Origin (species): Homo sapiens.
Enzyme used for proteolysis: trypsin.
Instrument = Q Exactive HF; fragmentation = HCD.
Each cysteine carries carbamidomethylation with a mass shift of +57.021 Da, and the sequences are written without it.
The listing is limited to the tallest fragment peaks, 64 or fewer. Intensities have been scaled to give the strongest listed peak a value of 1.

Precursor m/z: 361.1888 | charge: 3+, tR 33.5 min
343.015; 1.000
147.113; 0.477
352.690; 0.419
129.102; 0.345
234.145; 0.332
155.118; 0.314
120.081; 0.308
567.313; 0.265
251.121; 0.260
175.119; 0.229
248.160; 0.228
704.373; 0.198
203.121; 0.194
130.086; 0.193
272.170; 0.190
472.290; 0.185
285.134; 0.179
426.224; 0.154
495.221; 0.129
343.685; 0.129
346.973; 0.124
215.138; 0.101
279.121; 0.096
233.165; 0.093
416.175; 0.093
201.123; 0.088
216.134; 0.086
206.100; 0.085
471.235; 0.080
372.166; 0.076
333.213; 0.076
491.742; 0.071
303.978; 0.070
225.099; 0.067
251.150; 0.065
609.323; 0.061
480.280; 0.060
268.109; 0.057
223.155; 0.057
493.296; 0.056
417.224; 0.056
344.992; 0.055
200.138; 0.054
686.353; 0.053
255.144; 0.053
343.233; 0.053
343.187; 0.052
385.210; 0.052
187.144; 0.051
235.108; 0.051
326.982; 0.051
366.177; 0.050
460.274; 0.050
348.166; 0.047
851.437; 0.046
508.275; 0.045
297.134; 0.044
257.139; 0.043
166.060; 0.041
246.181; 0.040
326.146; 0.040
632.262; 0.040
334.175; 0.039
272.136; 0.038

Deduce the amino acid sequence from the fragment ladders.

Given a precursor m/z of 361.1888 and a charge of 3+, the neutral mass equals 1080.545 Da.

y ions: C-terminus first, starting mass water plus a proton (19.018):
y1 147.113: +128.095 = K
y2 234.145: +87.032 = S
y3 333.213: +99.068 = V
y4 480.280: +147.067 = F
y5 567.313: +87.033 = S
y6 704.373: +137.060 = H
y7 851.437: +147.064 = F
What remains between the final y ion and the whole peptide (MH+)? 230.11 = tentatively M + V, order unknown

Reading, N- to C-terminus: {230.11}FHSFVSK (unresolved stretches are given as masses).

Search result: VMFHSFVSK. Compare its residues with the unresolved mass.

230.11: VM, 230.109 by calculation
Whole peptide: calculated 1080.543 Da, measured 1080.545.

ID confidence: high, 99%
Peaks accounted for: 147.113 -> y1; 234.145 -> y2; 333.213 -> y3; 480.280 -> y4; 567.313 -> y5; 704.373 -> y6; 352.690 -> y6^2+; 851.437 -> y7; 426.224 -> y7^2+; 491.742 -> y8^2+; 129.102 -> y1-18; 130.086 -> y1-17; 216.134 -> y2-18; 343.685 -> y6-18^2+; 203.121 -> a2; 334.175 -> internal-SFV; 372.166 -> internal-FHS; 416.175 -> internal-MFH; 471.235 -> internal-HSFV; 120.081 -> imm F